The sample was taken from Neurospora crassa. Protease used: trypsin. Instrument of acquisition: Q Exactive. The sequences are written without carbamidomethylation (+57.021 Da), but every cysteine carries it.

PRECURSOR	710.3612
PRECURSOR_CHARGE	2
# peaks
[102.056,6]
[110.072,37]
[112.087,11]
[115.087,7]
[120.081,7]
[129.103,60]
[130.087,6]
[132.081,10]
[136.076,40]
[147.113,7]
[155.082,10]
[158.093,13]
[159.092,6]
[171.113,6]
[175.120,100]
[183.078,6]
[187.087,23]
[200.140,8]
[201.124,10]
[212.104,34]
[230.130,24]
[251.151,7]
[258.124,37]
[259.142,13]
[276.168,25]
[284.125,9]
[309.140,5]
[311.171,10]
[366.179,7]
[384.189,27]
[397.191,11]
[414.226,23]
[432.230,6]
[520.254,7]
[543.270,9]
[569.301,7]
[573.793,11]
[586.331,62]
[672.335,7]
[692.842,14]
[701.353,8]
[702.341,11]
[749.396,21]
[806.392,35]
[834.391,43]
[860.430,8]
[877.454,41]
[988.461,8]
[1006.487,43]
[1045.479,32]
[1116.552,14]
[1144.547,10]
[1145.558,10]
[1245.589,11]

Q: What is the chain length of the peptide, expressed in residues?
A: It has 11 residues.

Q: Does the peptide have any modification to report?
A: No, none.

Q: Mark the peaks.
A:
175.120 y1
276.168 y2
586.331 y5
749.396 y6
877.454 y7
1006.487 y8
258.124 b2
414.226 b3
543.270 b4
834.391 b6
1045.479 b8
1144.547 b9
1245.589 b10
158.093 y1-NH3
259.142 y2-NH3
569.301 y5-NH3
860.430 y7-NH3
1145.558 y9-NH3
397.191 b3-NH3
230.130 a2
806.392 a6
701.353 precursor-H2O++
201.124 internal-VT
212.104 internal-PN
311.171 internal-PNV
102.056 Imm-E
112.087 Imm-R-NH3
136.076 Imm-Y
159.092 Imm-W

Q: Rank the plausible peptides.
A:
1) AWREQYPNVTR, probability 99%